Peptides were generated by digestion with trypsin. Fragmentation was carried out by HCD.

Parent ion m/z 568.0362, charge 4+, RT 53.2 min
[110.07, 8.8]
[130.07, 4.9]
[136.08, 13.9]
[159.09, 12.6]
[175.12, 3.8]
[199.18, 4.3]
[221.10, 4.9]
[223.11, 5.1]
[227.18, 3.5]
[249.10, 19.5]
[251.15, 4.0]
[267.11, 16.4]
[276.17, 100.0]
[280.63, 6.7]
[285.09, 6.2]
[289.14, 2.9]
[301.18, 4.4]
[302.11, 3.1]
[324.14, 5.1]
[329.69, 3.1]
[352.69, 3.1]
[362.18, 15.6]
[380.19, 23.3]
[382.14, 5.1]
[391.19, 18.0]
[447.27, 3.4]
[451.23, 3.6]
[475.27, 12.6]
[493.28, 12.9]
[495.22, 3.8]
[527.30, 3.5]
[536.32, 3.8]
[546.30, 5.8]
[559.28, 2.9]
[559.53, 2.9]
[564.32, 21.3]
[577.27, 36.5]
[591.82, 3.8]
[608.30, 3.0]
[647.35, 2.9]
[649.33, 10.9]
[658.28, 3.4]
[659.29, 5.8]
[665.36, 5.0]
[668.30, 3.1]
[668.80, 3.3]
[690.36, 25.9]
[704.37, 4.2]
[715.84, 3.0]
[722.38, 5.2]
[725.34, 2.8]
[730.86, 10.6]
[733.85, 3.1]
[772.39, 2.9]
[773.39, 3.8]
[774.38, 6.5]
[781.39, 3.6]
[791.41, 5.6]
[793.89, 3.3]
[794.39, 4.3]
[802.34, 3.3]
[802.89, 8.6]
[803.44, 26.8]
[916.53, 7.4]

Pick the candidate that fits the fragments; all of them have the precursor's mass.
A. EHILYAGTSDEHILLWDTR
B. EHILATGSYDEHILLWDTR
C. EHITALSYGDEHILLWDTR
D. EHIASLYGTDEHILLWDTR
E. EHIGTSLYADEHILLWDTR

B, sequence EHILATGSYDEHILLWDTR.

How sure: confident, 99%
Assignments: 276.17 (y(2)); 577.27 (y(4)); 803.44 (y(6)); 690.36 (y(5)); 380.19 (b(3)); 564.32 (b(5)); 249.10 (b(2)-H2O); 391.19 (y(3)); 267.11 (b(2)); 362.18 (b(3)-H2O); 136.08 (immonium Y); 493.28 (b(4)); 159.09 (immonium W); 475.27 (b(4)-H2O); 649.33 (y(10)++); 730.86 (y(11)++); 110.07 (immonium H); 802.89 (y(13)++); 916.53 (y(7)); 280.63 (y(4)-NH3++); 774.38 (y(12)++); 546.30 (b(5)-H2O); 791.41 (b(8)-H2O); 722.38 (b(7)); 382.14 (DEH internal); 665.36 (b(6)); 199.18 (IL-CO internal); 794.39 (y(13)-H2O++ isotope); 704.37 (b(7)-H2O); 251.15 (HI internal); 175.12 (y(1)); 591.82 (y(9)++); 536.32 (a(5)); 495.22 (DEHI internal); 781.39 (b(14)-H2O++); 227.18 (IL internal); 527.30 (y(8)++); 668.80 (b(12)-H2O++ isotope); 793.89 (y(13)-H2O++); 668.30 (b(12)-H2O++); 302.11 (WD internal); 352.69 (b(7)-H2O++); 733.85 (b(13)++); 647.35 (b(6)-H2O); 289.14 (y(4)++)